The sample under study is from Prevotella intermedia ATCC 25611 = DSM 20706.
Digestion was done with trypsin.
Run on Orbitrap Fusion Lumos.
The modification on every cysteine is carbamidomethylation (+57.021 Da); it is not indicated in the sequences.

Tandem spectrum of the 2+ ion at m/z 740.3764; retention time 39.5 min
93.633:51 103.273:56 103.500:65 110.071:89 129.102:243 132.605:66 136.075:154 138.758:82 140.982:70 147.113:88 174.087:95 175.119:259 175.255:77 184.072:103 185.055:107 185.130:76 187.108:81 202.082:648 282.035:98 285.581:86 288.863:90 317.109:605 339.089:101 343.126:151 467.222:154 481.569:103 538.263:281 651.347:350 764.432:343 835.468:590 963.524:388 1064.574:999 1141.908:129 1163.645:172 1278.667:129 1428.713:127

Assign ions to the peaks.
{"y1": 175.119, "y3": 467.222, "y4": 538.263, "y5": 651.347, "y6": 764.432, "y7": 835.468, "y8": 963.524, "y9": 1064.574, "y10": 1163.645, "y11": 1278.667, "b2": 202.082, "b3": 317.109, "b2-H2O": 184.072, "b2-NH3": 185.055, "a2": 174.087, "internal AI": 185.130, "Imm-Y": 136.075}

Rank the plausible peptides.
- NSDVTQAIIAYER [99%]

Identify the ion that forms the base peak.
m/z 1064.574 is identified as y9, representing the last 9 residues (TQAIIAYER), charge 1+.

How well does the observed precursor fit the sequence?
The calculated m/z comes out at 740.3755, for an error of +1.2 ppm.

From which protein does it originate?
Aerotolerance regulator BatD (CTM59_10250, A0A2M8TKN8), residues 675 to 687 (not unique: other genes encoding it, 13).